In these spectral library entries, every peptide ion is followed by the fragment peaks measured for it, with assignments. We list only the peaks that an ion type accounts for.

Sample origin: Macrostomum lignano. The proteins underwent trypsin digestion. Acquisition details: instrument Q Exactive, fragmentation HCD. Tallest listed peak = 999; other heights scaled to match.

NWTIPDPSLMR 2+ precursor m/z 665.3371
104.053 <11>[Imm-M] 158.092 <15>[y1-NH3] 159.092 <196>[Imm-W] 173.129 <55>[int. SL-CO] 175.119 <143>[y1] 183.113 <12>[int. SL-H2O]
183.149 <31>[int. IP-CO] 185.092 <25>[int. PS] 187.144 <32>[int. TI-CO] 197.129 <12>[int. TI-H2O] 201.123 <29>[int. SL] 211.144 <28>[int. IP]
213.087 <44>[int. PD] 215.139 <34>[int. TI] 273.135 <290>[a2] 283.119 <36>[b2-H2O] 284.103 <117>[b2-NH3] 289.132 <11>[y2-NH3]
298.176 <17>[int. PSL] 301.130 <346>[b2] 384.167 <441>[b3-H2O] 402.178 <110>[b3] 497.251 <29>[b4-H2O] 585.319 <16>[y5-H2O]
586.302 <34>[y5-NH3] 603.329 <999>[y5] 798.379 <27>[y7-NH3] 815.409 <340>[y7] 928.494 <65>[y8] 1029.540 <181>[y9]
Chance of being right: 99%